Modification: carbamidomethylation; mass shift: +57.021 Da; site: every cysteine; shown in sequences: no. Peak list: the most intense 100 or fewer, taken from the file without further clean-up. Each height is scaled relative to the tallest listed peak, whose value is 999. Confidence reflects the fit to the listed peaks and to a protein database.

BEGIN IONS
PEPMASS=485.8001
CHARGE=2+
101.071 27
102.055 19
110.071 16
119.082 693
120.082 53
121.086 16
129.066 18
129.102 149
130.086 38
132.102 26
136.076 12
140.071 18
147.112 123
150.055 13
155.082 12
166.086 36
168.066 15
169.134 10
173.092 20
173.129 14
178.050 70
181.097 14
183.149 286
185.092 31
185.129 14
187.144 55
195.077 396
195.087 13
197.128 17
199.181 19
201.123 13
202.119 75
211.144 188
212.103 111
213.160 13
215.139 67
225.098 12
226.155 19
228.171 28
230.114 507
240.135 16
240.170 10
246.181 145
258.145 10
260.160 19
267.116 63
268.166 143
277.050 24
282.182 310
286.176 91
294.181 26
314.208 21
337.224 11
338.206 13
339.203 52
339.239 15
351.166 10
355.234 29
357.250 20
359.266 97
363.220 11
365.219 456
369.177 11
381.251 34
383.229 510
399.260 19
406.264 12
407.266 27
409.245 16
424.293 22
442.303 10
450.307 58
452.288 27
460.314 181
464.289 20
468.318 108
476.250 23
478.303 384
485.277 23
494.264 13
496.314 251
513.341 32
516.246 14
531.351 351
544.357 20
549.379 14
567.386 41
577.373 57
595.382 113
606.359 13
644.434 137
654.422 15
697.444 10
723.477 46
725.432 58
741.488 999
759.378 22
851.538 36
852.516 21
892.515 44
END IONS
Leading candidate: TQPIATIVK
Certainty: confident, 99%
Formula: C44H79N11O13
Calculated mass: 969.5859 Da
Matched intensity: 54%
From protein: Chaperonin homolog Hsp-60, mitochondrial (hsp-60, P50140)
Observed mass: 969.586 Da
Residues the ladder does not order: T1-Q2
What each peak is:
741.488  y7
383.229  PIAT internal
230.114  b2
531.351  y5
282.182  PIA internal
496.314  PIATI internal
460.314  y4
129.102  y1-H2O
246.181  y2
268.166  IAT-H2O internal
644.434  y6
147.112  y1
595.382  PIATIV internal
212.103  b2-H2O
359.266  y3
286.176  IAT internal
202.119  a2
339.203  QPI internal
723.477  y7-H2O
130.086  y1-NH3
851.538  y8-H2O
513.341  y5-H2O
228.171  y2-H2O
101.071  imm(Q)
852.516  y8-NH3
314.208  y6-NH3 2+
399.260  IATI internal
494.264  b5-NH3
442.303  y4-H2O

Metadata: Organism(s): Caenorhabditis elegans. Recorded for this sample: strain: syp-4::ha(ie29); gfp::cosa-1(meIs8); genotype: HA-tagged SYP-4, GFP-tagged COSA-1; material: meiotic nuclei from germline; time: young adult (48 hours after L1); medium: peptone-enriched nematode growth medium with E. coli OP50; treatment: bait: anti-HA antibody (SYP-4::HA); extract: anti-HA immunoprecipitation, in-gel digestion. Digestion of the proteins employed chymotrypsin.